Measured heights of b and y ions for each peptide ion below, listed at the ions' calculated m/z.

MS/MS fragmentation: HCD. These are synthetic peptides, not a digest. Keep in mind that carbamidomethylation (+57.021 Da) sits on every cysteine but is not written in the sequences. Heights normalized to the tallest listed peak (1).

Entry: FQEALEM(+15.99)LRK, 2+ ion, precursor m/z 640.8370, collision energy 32
    147.1128  0.270 y1
    276.1343  1.000 b2
    303.2139  0.100 y2
    403.2336  0.030 y6++
    405.1768  0.320 b3
    416.2980  0.090 y3
    438.7522  0.060 y7++
    476.2140  0.110 b4
    503.2735  0.130 y8++
    563.3334  0.140 y4
    567.3028  0.160 y9++
    692.3760  0.350 y5
    805.4600  0.310 y6
    876.4971  0.440 y7
    1005.5397  0.960 y8
    1133.5983  0.040 y9
    1134.5612  0.050 b9

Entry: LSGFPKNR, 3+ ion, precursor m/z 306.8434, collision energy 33
    175.1190  0.190 y1
    257.6584  0.300 y4++
    289.1619  0.120 y2
    331.1927  0.040 y5++
    359.7034  0.020 y6++
    403.2194  0.020 y7++
    417.2568  0.260 y3
    514.3096  1.000 y4
    661.3780  0.040 y5
    718.3995  0.030 y6

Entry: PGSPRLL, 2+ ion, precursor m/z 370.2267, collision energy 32
    132.1019  0.020 y1
    155.0815  0.130 b2
    242.1135  0.040 b3
    248.1373  0.030 b5++
    304.6794  0.010 b6++
    401.2871  0.020 y3
    498.3398  0.160 y4
    585.3719  0.170 y5
    642.3933  1.000 y6

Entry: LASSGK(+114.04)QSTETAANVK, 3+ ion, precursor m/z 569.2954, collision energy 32
    147.1128  0.190 y1
    185.1284  1.000 b2
    246.1812  0.160 y2
    272.1605  0.110 b3
    302.1767  0.020 y6++
    329.6796  0.010 b6++
    359.1925  0.020 b4
    360.2242  0.260 y3
    417.2218  0.030 y8++
    431.2613  0.400 y4
    502.2984  0.430 y5
    603.3461  0.870 y6
    645.8361  0.190 y11++
    658.3519  0.060 b6
    674.3468  0.250 y12++
    717.8628  0.180 y13++
    732.3887  0.620 y7
    761.3788  0.550 y14++
    786.4105  0.040 b7
    796.8973  0.280 y15++
    833.4363  0.460 y8
    920.4683  0.880 y9
    1048.5270  0.520 y10
    1290.6648  0.020 y11
    1347.6863  0.030 y12

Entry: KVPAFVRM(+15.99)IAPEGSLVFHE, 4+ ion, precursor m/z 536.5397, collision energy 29
    148.0604  0.891 y1
    228.1707  0.152 b2
    266.1317  0.043 y4++
    285.1194  0.304 y2
    315.8495  0.065 b8+++
    322.6738  0.043 y5++
    366.1898  0.043 y6++
    377.2232  0.109 b10+++
    396.2605  0.065 b4
    432.1878  0.370 y3
    452.5883  0.043 b12+++
    473.2706  0.217 b8++
    507.7482  0.413 y9++
    529.8126  0.478 b9++
    531.2562  0.609 y4
    565.3312  1.000 b10++
    644.3402  0.239 y5
    678.3788  0.152 b12++
    706.8896  0.174 b13++
    750.4056  0.348 b14++
    788.3937  0.304 y7
    806.9476  0.065 b15++
    917.4363  0.065 y8
    1014.4891  0.130 y9

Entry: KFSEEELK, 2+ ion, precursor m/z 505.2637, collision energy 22
    147.1128  0.130 y1
    260.1969  0.520 y2
    276.1707  0.100 b2
    389.2395  0.040 y3
    441.2162  0.030 y7++
    492.2453  0.040 b4
    518.2820  0.070 y4
    621.2878  0.040 b5
    647.3246  0.030 y5
    734.3567  0.430 y6
    750.3304  0.430 b6
    863.4146  0.180 b7
    881.4251  1.000 y7

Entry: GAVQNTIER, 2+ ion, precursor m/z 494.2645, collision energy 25
    129.0659  0.067 b2
    175.1190  0.111 y1
    228.1343  0.556 b3
    304.1616  0.178 y2
    356.1928  0.044 b4
    380.7010  0.378 y6++
    417.2456  0.156 y3
    430.2352  0.578 y7++
    470.2358  0.044 b5
    518.2933  0.489 y4
    632.3362  1.000 y5
    760.3948  0.956 y6
    859.4632  0.133 y7

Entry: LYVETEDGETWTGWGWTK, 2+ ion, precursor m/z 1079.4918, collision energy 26
    147.1128  0.100 y1
    248.1605  0.360 y2
    277.1547  1.000 b2
    376.2231  0.390 b3
    434.2398  0.110 y3
    491.2613  0.870 y4
    505.2657  0.290 b4
    606.3134  0.100 b5
    677.3406  0.110 y5
    734.3621  0.630 y6
    735.3560  0.340 b6
    827.3626  0.100 y14++
    835.4097  0.750 y7
    941.4182  0.390 y16++
    1021.4890  0.520 y8
    1036.4469  0.110 b9
    1122.5367  0.610 y9
    1251.5793  0.200 y10
    1308.6007  0.530 y11
    1423.6277  0.640 y12
    1424.6216  0.350 b12
    1552.6703  0.230 y13
    1653.7180  0.400 y14

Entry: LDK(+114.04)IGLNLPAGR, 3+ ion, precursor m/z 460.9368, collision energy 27
    175.1190  0.020 y1
    200.6188  0.190 y4++
    229.1183  0.030 b2
    232.1404  0.020 y2
    257.1608  0.020 y5++
    303.1775  0.090 y3
    400.2303  1.000 y4
    434.7480  0.030 b7++
    471.2562  0.040 b3
    491.2900  0.020 b8++
    513.3143  0.070 y5
    576.8460  0.010 y10++
    584.3402  0.040 b4
    627.3573  0.070 y6
    634.3595  0.010 y11++
    641.3617  0.050 b5
    754.4457  0.070 b6
    797.4628  0.020 y8
    868.4887  0.150 b7
    981.5728  0.020 b8

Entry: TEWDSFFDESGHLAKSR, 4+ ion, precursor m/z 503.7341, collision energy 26
    175.1190  0.010 y1
    231.0975  0.110 b2
    262.1510  0.020 y2
    356.2166  0.040 y6++
    367.1879  0.030 y10+++
    384.7274  0.060 y7++
    390.2459  0.020 y3
    416.2107  0.140 y11+++
    428.2434  0.260 y8++
    461.2831  0.060 y4
    492.7647  0.320 y9++
    532.2038  0.040 b4
    550.2782  1.000 y10++
    574.3671  0.060 y5
    594.6129  0.040 y15+++
    619.2358  0.130 b5
    623.8124  0.610 y11++
    697.3466  0.050 y12++
    711.4260  0.010 y6
    740.8626  0.100 y13++
    766.3043  0.080 b6
    768.4475  0.020 y7
    798.3761  0.050 y14++
    855.4796  0.020 y8

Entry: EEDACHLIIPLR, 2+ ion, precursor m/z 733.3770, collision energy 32
    175.1190  0.510 y1
    259.0925  0.050 b2
    288.2030  0.030 y2
    374.1194  0.060 b3
    385.2558  1.000 y3
    431.2871  0.210 y7++
    445.1565  0.040 b4
    498.3398  0.630 y4
    511.3024  0.180 y8++
    546.8210  0.210 y9++
    604.3344  0.220 y10++
    611.4239  0.800 y5
    668.8557  0.110 y11++
    724.5080  0.720 y6
    742.2461  0.270 b6
    855.3301  0.380 b7
    861.5669  0.590 y7
    968.4142  0.310 b8
    1021.5975  0.290 y8
    1081.4983  0.250 b9
    1092.6346  0.070 y9
    1207.6616  0.110 y10

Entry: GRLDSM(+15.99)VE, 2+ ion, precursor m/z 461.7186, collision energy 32
    148.0604  0.470 y1
    214.1299  0.030 b2
    247.1288  0.210 y2
    265.1401  0.030 b5++
    338.6578  0.090 b6++
    442.2408  0.190 b4
    529.2729  0.410 b5
    676.3083  1.000 b6
    775.3767  0.140 b7